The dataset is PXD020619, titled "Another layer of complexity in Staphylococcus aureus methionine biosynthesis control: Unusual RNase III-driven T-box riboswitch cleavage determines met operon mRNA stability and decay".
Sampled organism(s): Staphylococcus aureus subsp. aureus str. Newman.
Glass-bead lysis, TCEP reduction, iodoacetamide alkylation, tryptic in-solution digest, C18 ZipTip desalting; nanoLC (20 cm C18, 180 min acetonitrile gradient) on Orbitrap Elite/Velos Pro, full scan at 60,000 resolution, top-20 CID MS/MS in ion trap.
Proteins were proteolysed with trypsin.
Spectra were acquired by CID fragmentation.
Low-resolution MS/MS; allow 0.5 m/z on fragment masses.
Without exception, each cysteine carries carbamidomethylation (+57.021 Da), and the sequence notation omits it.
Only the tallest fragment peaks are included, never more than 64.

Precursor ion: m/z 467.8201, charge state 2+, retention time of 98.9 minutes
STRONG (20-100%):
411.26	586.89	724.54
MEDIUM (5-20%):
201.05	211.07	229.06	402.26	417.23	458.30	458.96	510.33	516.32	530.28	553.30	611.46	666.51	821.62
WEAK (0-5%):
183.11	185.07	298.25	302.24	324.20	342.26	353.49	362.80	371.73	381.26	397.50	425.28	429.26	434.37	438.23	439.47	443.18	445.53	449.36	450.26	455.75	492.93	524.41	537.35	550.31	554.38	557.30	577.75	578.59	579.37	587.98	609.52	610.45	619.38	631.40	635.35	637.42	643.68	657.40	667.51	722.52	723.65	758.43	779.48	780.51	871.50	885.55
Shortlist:
1. LPLTVLLR[+10.0083] (prob. 0.99)
Chemical formula: C38[13C]6H81N7[15N]4O10 | Theoretical neutral mass: 933.6251 Da | Explained intensity: 42% | Cleavages seen: 5 of 7 | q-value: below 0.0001 | From protein: DNA-directed RNA polymerase subunit beta (rpoB, A6QEJ4)
Assignments: 183.11: a2, 211.07: b2, 324.20: b3, 362.80: y6++, 402.26: y7-H2O++, 411.26: y3, 425.28: b4, 458.96: p-H2O++, 510.33: y4, 611.46: y5, 619.38: b6-H2O, 722.52: a7, 724.54: y6, 821.62: y7